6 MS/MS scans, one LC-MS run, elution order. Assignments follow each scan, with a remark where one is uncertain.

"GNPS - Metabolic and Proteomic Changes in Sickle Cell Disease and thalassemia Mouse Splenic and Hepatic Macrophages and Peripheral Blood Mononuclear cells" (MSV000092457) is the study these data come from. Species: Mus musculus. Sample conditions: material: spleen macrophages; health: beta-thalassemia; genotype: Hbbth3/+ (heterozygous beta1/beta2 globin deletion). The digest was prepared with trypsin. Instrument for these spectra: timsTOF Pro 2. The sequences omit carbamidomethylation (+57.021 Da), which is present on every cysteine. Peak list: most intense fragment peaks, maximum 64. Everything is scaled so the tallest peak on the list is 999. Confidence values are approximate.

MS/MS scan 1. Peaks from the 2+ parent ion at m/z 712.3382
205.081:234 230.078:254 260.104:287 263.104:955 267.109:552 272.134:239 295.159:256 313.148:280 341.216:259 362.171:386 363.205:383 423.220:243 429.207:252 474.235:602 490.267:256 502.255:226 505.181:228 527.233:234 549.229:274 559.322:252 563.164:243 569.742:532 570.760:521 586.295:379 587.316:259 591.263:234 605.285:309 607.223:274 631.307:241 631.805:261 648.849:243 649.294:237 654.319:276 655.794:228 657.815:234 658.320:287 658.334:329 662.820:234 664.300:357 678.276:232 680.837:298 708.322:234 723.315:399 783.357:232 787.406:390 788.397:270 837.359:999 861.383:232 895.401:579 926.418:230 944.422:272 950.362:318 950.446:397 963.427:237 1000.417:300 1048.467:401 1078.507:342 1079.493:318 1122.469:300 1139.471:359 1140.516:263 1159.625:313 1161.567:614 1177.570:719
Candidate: VM(ox)VQINTSGEDSK (fairly high, 90%)
Modified residues: oxidation on M2
Monoisotopic mass: 1422.6661 Da
Protein match: Pyridoxal phosphate homeostasis protein (Plpbp, Q9Z2Y8)
Position in protein: 141-153
Measured neutral mass: 1422.662 Da
Peak assignments: b4 = 474.235 | b5 = 587.316 | y7 = 723.315 | y8 = 837.359 | y9 = 950.446 | y10 = 1078.507 | y11 = 1177.570

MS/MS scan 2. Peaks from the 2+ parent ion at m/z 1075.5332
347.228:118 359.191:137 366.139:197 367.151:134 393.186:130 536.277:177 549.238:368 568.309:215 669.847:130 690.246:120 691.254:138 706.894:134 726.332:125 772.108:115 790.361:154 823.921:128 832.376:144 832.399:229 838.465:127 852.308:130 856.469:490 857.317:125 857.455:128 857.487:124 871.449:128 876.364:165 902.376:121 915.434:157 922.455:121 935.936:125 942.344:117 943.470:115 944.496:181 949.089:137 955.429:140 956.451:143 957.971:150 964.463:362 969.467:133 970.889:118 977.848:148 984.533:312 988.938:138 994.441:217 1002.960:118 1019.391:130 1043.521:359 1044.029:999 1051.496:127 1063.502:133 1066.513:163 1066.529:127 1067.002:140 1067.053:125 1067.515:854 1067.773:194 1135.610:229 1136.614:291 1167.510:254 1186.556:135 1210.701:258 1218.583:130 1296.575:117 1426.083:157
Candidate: LKKLEEDQIIM(ox)EDQNCK (fairly high, 90%)
Modified residues: oxidation on M11
Monoisotopic mass: 2149.0395 Da
Protein match: Myosin-9 (Myh9, Q8VDD5)
Position in protein: 973-989
Measured neutral mass: 2149.052 Da
Peak assignments: y4 = 549.238 | b7-18 = 838.465 | b7 = 856.469 | b15^2+ = 922.455 | b8 = 984.533 | precursor-64^2+ = 1043.521 | precursor-18^2+ = 1066.529 | precursor-17^2+ = 1067.002 | b10 = 1210.701

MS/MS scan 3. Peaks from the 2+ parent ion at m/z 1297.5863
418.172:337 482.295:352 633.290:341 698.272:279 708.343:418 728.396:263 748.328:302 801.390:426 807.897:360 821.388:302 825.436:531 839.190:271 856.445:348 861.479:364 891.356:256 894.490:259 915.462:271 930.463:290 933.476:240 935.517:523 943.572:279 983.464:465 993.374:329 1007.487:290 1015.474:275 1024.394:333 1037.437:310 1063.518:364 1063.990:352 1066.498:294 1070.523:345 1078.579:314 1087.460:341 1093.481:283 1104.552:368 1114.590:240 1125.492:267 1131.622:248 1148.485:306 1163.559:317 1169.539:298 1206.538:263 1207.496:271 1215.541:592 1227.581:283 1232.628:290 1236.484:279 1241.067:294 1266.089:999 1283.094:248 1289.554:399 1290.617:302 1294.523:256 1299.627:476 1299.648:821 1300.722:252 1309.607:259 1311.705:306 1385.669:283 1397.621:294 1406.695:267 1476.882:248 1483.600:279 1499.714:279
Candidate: DM(ox)EKLDEM(ox)EFNPVQQPQLNEK (fairly high, 85%)
Modified residues: oxidation on M2 and oxidation on M8
Monoisotopic mass: 2593.1676 Da
Protein match: WW domain-binding protein 11 (Wbp11, Q923D5)
Position in protein: 56-76
Measured neutral mass: 2593.158 Da
Peak assignments: b5 = 633.290 | y6 = 728.396 | b6 = 748.328 | y7 = 856.445 | b8 = 1024.394 | b17-18^2+ = 1037.437 | b20-18^2+ = 1215.541

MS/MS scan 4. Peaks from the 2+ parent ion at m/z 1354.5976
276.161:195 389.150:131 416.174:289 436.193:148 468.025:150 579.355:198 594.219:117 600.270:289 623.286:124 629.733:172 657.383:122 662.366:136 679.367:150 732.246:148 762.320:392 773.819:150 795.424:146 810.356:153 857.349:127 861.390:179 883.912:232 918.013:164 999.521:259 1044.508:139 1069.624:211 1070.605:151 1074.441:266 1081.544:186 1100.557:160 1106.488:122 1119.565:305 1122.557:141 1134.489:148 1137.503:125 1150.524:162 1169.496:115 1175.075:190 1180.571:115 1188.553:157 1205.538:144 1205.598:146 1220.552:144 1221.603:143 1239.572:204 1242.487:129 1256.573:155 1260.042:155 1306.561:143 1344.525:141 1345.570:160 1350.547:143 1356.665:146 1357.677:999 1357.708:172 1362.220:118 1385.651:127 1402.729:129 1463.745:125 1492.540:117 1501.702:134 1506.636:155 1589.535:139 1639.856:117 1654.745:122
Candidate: SSSTAYMELSSLTSEDSAVYYCTR (medium, 80%) or SSSTAYMQLSSLTSEDSAVYYCTR with an M+1 precursor (very low, 10%)
The evidence is split between these peptides.
Measured neutral mass: 2707.181 Da
Peak assignments for the first candidate: y2 = 276.161 | b5-18 = 416.174 | y3 = 436.193 | y5 = 762.320 | b8 = 857.349 | y6 = 861.390 | y9 = 1134.489 | b12-18 = 1239.572 | precursor-18^2+ = 1345.570 | y11 = 1350.547

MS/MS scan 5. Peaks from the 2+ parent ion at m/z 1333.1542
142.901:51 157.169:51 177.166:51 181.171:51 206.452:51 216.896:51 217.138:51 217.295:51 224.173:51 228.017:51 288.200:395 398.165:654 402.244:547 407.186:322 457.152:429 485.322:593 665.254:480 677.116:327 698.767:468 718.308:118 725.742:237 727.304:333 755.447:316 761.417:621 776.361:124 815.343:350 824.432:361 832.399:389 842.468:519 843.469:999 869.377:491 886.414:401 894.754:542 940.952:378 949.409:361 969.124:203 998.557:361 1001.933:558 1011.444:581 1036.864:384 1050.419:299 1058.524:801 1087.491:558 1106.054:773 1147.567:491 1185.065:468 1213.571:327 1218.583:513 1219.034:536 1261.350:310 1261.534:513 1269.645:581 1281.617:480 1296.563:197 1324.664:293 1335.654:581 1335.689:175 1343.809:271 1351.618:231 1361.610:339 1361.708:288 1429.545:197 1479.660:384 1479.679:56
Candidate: LEGDMATIQVYEETSGVSVGDPVLR (fairly high, 90%)
Modified residues: none
Monoisotopic mass: 2664.2953 Da
Protein match: V-type proton ATPase catalytic subunit A (Atp6v1a, P50516)
Position in protein: 57-81
Measured neutral mass: 2664.294 Da
Peak assignments: y2 = 288.200 | b7 = 718.308 | y7 = 755.447 | y8 = 842.468 | y10 = 998.557 | b10 = 1058.524 | precursor-17^2+ = 1324.664 | b13 = 1479.660

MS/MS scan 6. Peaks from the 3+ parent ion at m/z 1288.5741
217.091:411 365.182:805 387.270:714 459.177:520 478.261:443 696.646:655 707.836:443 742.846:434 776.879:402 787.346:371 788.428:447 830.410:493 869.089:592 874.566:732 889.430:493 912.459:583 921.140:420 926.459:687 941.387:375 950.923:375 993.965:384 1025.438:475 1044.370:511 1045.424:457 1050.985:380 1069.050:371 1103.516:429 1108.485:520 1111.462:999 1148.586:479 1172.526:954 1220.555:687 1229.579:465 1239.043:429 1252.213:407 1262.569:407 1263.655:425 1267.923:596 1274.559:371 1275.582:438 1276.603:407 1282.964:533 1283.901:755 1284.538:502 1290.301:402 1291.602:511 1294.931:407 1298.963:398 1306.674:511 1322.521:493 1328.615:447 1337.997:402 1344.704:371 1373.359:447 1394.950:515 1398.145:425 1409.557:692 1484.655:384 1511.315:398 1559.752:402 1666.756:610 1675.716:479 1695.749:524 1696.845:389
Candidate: RNEALINDIMEDLDTNQDNQLSFEECM(ox)MLM(ox)AK (very low, 35%) or RNEALINDIMEDLDTNQDNQLSFEECMM(ox)LM(ox)AK (very low, 25%)
The site of the modification is ambiguous.
Measured neutral mass: 3862.700 Da
Peak assignments for the first candidate: y3 = 365.182 | y4 = 478.261 | b12^2+ = 707.836 | b8 = 926.459 | y8 = 1045.424 | b18^2+ = 1050.985 | y18^2+ = 1111.462